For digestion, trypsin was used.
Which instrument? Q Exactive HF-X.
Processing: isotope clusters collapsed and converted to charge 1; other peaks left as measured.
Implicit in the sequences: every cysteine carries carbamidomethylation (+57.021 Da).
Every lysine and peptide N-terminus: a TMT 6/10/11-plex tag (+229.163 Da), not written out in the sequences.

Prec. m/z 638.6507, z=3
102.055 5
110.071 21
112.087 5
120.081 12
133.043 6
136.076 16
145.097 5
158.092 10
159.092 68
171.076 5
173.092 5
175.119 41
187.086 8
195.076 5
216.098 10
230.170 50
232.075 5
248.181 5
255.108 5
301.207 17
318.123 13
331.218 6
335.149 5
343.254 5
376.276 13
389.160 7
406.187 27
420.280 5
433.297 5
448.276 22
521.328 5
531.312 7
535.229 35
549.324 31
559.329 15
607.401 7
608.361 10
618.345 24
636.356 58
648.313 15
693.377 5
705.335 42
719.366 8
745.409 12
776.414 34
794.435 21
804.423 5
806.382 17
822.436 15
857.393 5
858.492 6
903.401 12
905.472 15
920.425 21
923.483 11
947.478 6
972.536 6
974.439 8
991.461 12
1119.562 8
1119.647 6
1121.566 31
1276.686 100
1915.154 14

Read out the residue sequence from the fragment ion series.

Precursor (3+) at m/z 638.6507: neutral mass 1912.930 Da.

y series, reading in from the C-terminus, initial value water plus a proton (19.018):
y1 175.119: +156.101 = R
y2 335.149: +160.030 = C(+57.02)
y3 406.187: +71.038 = A
y4 535.229: +129.042 = E
y5 648.313: +113.084 = L/I
y6 705.335: +57.022 = G
y7 806.382: +101.047 = T
y8 920.425: +114.043 = N
y9 991.461: +71.036 = A
Final y -> MH+: 922.48 = a stretch of undetermined residues

b fragments, read from the N-terminus, starting with one proton (1.007):
b1 301.207: +300.200 = A with the terminal +229.16
b2 448.276: +147.069 = F
b3 549.324: +101.048 = T
b4 636.356: +87.032 = S
b5 822.436: +186.080 = W
b6 923.483: +101.047 = T

The peptide assignment is AFTSWTANTGIEACR, for which the calculated mass is 1912.930 Da. The ladders do not distinguish L from I.

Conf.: confident
Ions assigned:
175.119  y1
335.149  y2
406.187  y3
535.229  y4
648.313  y5
705.335  y6
806.382  y7
920.425  y8
991.461  y9
301.207  b1
448.276  b2
549.324  b3
636.356  b4
822.436  b5
923.483  b6
158.092  y1-NH3
318.123  y2-NH3
389.160  y3-NH3
903.401  y8-NH3
974.439  y9-NH3
531.312  b3-H2O
618.345  b4-H2O
804.423  b5-H2O
905.472  b6-H2O
420.280  a2
521.328  a3
608.361  a4
794.435  a5
145.097  int(TA-CO)
173.092  int(TA)
216.098  int(NT)
232.075  int(AC)
102.055  immonium E
112.087  immonium R-NH3
120.081  immonium F
133.043  immonium C(cam)
159.092  immonium W
230.170  whole tag